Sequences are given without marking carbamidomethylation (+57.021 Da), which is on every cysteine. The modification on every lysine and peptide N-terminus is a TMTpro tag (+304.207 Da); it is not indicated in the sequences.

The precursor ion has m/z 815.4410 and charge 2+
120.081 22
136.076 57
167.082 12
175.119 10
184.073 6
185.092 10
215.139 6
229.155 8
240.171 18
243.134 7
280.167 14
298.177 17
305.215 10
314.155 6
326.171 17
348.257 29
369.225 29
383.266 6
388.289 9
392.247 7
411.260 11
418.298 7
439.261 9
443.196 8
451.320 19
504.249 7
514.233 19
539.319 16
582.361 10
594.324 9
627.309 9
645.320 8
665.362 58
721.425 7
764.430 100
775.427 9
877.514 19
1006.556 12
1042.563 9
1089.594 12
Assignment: SMAAVLETLYDL
Assignment confidence: 99%
Mods: only the fixed ones; Mass error: +1.1 ppm; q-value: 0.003; Protein match: Glycogen debranching enzyme (Agl, A6HVA9); Residues: 1521-1532; Taxon: Rattus norvegicus; Specificity: one end was not made by the enzyme; Residues whose order the peaks leave open: M2-A3, T8-L12
Marked peaks:
136.076 immonium Y
215.139 int. TL
243.134 int. LE
305.215 whole tag
392.247 b1
594.324 b3
665.362 b4
764.430 b5
877.514 b6
1006.556 b7
1089.594 b8-H2O

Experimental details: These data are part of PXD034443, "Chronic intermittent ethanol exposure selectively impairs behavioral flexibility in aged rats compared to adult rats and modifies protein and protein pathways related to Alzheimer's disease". Species: Rattus norvegicus. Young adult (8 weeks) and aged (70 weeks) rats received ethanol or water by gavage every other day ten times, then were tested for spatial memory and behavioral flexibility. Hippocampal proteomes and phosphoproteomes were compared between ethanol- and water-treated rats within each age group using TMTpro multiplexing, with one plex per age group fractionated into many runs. Sample details: material: hippocampus; time: aged (70 weeks old at start); tmt mix: ethanol gavage and water gavage rats; fraction: 6. Digestion enzyme: trypsin. Recorded on Q Exactive HF.